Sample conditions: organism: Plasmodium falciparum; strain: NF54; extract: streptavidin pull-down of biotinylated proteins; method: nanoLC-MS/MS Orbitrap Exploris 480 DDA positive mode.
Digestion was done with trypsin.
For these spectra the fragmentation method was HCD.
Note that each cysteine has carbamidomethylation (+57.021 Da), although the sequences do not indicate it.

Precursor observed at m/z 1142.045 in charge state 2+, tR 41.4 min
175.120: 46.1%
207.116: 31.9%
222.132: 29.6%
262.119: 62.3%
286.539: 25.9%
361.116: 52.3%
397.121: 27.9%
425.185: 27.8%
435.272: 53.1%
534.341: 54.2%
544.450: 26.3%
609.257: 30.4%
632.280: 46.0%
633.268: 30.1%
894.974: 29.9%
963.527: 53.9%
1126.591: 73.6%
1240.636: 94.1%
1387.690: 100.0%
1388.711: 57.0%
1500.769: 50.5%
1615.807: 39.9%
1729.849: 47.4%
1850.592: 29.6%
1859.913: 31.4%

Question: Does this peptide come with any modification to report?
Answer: No, none.

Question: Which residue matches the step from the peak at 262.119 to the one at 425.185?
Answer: Spacing 163.066 -> tyrosine (Y), residue mass 163.063.

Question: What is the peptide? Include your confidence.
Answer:
  FNYENDLFNYSENVVFIR: 99%

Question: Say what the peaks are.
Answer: 175.120 is y1; 262.119 is b2; 425.185 is b3; 435.272 is y3; 534.341 is y4; 963.527 is y8; 1126.591 is y9; 1240.636 is y10; 1387.690 is y11; 1615.807 is y13; 1729.849 is y14

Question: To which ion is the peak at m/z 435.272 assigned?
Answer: The signal at m/z 435.272 is annotated y3: the last 3 residues (FIR), charge 1+.

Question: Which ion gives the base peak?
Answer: m/z 1387.690, ion y11, the last 11 residues (FNYSENVVFIR), charge 1+.

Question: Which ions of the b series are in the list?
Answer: b2 and b3.

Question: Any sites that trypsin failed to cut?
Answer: Zero.